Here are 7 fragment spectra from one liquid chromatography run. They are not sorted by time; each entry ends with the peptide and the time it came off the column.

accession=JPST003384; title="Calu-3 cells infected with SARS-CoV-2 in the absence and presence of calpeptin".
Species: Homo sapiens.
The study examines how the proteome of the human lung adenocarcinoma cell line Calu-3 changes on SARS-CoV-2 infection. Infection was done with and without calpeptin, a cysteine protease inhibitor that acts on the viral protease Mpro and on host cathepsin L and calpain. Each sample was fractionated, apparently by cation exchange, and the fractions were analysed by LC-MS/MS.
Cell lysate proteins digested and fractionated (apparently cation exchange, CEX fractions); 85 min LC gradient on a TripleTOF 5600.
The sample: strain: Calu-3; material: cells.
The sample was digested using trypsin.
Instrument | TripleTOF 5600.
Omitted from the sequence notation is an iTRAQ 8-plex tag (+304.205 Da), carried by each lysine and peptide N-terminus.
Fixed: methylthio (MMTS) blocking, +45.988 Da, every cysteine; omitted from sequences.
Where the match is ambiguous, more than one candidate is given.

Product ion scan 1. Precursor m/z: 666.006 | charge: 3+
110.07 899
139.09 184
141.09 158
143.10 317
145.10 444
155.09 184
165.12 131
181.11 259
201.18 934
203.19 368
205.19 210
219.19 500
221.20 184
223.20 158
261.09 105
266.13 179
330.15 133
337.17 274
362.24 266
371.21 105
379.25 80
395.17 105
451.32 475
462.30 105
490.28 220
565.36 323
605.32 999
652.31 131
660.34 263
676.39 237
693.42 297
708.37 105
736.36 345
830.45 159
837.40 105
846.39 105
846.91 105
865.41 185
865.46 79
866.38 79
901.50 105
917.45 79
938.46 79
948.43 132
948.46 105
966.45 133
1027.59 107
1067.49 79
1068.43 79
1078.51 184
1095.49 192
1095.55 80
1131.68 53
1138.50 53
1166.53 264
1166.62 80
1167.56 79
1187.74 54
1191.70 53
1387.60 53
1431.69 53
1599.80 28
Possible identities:
* GQDMETEAHQNK, confident
Peak identities: 110.07 is imm(H), 261.09 is int. ME, 266.13 is int. HQ, 362.24 is b1, 451.32 is y1, 462.30 is a2, 565.36 is y2, 605.32 is b3, 660.34 is precursor-17^3, 676.39 is y3-17, 693.42 is y3, 736.36 is b4, 865.41 is b5, 901.50 is y5, 948.43 is b6-18, 966.45 is b6, 1067.49 is a7, 1095.49 is b7, 1166.53 is b8
Eluted at 25.1 min

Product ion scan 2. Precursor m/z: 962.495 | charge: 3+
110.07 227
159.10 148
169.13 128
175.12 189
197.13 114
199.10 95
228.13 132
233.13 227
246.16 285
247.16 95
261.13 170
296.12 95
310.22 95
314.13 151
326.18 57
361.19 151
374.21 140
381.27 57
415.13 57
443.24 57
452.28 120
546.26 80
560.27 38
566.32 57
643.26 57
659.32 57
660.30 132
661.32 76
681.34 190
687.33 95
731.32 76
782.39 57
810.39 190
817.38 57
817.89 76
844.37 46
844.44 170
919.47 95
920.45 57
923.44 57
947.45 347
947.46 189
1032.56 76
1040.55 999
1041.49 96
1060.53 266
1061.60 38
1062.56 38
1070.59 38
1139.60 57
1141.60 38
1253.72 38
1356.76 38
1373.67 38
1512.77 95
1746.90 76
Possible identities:
* FNDEHIPESPYLVPVIAPSDDAR, confident
Peak identities: 110.07 is imm(H), 169.13 is int. VP-28, 197.13 is int. VP, 246.16 is y2, 296.12 is int. PES-18, 314.13 is int. PES, 361.19 is y3, 452.28 is b1, 566.32 is b2, 643.26 is y6-17, 660.30 is y6, 681.34 is b3, 687.33 is b9^2, 731.32 is y7, 782.39 is a4, 810.39 is b4, 817.38 is b11^2, 947.45 is b5, 1040.55 is y10, 1060.53 is b6, 1139.60 is y11, 1373.67 is b9, 1512.77 is y14
Eluted at 51.7 min

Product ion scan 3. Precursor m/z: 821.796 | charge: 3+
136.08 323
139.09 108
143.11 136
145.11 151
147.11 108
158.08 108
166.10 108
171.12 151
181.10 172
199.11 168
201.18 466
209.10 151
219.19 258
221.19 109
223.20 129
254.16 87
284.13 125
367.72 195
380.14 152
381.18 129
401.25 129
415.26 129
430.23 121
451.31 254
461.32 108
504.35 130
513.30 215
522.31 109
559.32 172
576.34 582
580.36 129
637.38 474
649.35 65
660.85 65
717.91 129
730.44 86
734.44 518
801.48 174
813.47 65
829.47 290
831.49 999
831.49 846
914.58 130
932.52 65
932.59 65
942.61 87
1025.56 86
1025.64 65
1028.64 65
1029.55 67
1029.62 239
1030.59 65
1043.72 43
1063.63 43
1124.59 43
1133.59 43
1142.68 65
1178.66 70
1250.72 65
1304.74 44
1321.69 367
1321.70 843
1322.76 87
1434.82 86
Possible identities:
* RDPGVITYDLPTPPGEK, confident
Peak identities: 136.08 is imm(Y), 199.11 is int. PT, 367.72 is y4^2, 380.14 is int. TYD, 451.31 is y1, 461.32 is b1, 513.30 is b7-18^2, 522.31 is b7^2, 559.32 is b2-17, 576.34 is b2, 580.36 is y2, 637.38 is y3, 717.91 is b10^2, 734.44 is y4, 813.47 is y5-18, 829.47 is b5, 831.49 is y5, 932.52 is y6, 1142.68 is y8, 1321.70 is b9
Eluted at 42.3 min

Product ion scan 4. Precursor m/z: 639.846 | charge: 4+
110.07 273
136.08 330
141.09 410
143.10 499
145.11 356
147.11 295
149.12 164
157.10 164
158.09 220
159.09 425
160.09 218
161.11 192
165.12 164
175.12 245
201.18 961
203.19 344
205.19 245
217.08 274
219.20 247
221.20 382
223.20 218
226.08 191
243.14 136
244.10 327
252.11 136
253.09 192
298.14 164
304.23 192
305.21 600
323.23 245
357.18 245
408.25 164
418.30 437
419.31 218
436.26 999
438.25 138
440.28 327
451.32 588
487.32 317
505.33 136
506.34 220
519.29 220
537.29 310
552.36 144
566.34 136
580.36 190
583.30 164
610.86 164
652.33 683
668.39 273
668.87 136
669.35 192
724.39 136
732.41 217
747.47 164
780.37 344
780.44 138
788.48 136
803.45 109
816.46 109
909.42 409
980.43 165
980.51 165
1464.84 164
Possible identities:
* MTDQEAIQDLWQWRK, confident
Peak identities: 159.09 is imm(W), 305.21 is whole tag, 436.26 is b1, 451.32 is y1, 519.29 is b2-18, 610.86 is y6^2, 652.33 is b3, 732.41 is y8^2, 909.42 is b5
Eluted at 50.3 min

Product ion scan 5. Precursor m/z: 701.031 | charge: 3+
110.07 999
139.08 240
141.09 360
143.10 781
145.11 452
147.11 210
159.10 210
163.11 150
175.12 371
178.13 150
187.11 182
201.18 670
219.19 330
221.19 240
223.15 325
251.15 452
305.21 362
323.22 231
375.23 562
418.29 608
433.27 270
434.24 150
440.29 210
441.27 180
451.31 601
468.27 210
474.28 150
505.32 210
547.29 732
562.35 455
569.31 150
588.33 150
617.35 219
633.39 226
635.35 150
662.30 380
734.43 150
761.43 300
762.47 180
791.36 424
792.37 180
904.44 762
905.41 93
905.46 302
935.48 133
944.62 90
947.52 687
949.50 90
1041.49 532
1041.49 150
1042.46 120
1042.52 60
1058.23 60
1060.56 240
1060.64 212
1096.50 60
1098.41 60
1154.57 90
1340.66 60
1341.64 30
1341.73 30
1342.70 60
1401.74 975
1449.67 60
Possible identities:
* LSGAQADLHIEDGDSIR, confident
Peak identities: 110.07 is imm(H), 175.12 is y1, 375.23 is y3, 418.29 is b1, 505.32 is b2, 547.29 is y5, 562.35 is b3, 633.39 is b4, 662.30 is y6, 761.43 is b5, 791.36 is y7, 904.44 is y8, 947.52 is b7, 1041.49 is y9, 1154.57 is y10, 1340.66 is y12
Eluted at 41.0 min

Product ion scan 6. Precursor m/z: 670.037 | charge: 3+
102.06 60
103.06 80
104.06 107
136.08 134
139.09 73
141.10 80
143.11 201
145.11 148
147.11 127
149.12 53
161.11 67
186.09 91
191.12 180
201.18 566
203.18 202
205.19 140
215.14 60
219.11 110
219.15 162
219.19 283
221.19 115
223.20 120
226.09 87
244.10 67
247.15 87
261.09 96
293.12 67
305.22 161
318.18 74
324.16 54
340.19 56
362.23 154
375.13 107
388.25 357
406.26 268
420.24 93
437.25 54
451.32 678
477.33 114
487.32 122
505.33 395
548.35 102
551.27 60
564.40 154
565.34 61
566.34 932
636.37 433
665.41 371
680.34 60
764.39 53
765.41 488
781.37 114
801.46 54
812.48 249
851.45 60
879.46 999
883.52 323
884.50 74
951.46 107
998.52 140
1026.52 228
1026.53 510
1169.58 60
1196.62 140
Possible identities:
* TVMENFVAFVDK, confident
Peak identities: 219.11 is int. AF, 219.15 is int. FV-28, 247.15 is int. FV, 261.09 is int. ME, 318.18 is int. FVA, 375.13 is int. MEN, 406.26 is b1, 451.32 is y1, 477.33 is a2, 487.32 is b2-18, 505.33 is b2, 565.34 is y7^2, 566.34 is y2, 636.37 is b3, 665.41 is y3, 765.41 is b4, 812.48 is y4, 879.46 is b5, 883.52 is y5, 1026.52 is b6, 1196.62 is b8
Eluted at 58.7 min

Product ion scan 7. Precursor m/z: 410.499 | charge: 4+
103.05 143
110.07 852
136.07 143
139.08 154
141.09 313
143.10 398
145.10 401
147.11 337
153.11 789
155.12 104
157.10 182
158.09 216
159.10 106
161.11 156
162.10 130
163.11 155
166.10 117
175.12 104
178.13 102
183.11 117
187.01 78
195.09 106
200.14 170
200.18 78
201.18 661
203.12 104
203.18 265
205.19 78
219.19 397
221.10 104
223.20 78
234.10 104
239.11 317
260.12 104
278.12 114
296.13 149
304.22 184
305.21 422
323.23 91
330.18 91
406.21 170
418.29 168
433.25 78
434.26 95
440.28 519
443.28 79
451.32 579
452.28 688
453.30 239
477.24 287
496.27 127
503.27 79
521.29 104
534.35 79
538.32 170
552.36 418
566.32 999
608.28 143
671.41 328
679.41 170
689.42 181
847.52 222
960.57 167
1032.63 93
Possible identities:
* FNILGTHTK, confident
Peak identities: 110.07 is imm(H), 278.12 is int. GTH-18, 296.13 is int. GTH, 451.32 is y1, 452.28 is b1, 534.35 is y2-18, 538.32 is a2, 552.36 is y2, 566.32 is b2, 671.41 is y3-18, 679.41 is b3, 689.42 is y3, 960.57 is y6
Eluted at 40.1 min